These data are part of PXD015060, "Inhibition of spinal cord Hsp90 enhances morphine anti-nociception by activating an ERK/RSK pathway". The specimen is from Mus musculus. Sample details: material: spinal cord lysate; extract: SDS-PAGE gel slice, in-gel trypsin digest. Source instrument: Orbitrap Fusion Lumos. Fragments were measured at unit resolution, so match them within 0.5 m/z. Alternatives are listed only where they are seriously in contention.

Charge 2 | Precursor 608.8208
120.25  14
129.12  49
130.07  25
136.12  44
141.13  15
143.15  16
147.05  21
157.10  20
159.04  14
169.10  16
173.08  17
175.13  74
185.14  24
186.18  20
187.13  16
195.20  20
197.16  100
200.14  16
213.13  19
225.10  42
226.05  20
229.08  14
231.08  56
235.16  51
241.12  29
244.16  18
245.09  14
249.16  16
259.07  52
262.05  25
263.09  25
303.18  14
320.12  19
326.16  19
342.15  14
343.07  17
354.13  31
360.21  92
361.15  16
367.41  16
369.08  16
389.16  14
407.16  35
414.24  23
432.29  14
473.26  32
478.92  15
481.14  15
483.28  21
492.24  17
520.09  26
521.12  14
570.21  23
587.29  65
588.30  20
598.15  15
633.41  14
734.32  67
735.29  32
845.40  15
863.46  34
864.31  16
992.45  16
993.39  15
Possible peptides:
- (-nh3)-QIEEFNIGKR | 0.99
From protein: Small ribosomal subunit protein uS9m (Mrps9, Q9D7N3) | Measured neutral mass: 1215.627 Da
Annotation: 157.10 [y_1-H2O]; 175.13 [y_1]; 197.16 [a_2]; 225.10 [b_2]; 303.18 [y_2]; 326.16 [a_3]; 342.15 [y_3-H2O]; 354.13 [b_3]; 360.21 [y_3]; 361.15 [y_3 iso1]; 432.29 [y_7++]; 473.26 [y_4]; 483.28 [b_4]; 587.29 [y_5]; 588.30 [y_5 iso1]; 734.32 [y_6]; 735.29 [y_6 iso1]; 845.40 [y_7-H2O]; 863.46 [y_7]; 864.31 [y_7 iso1]; 992.45 [y_8]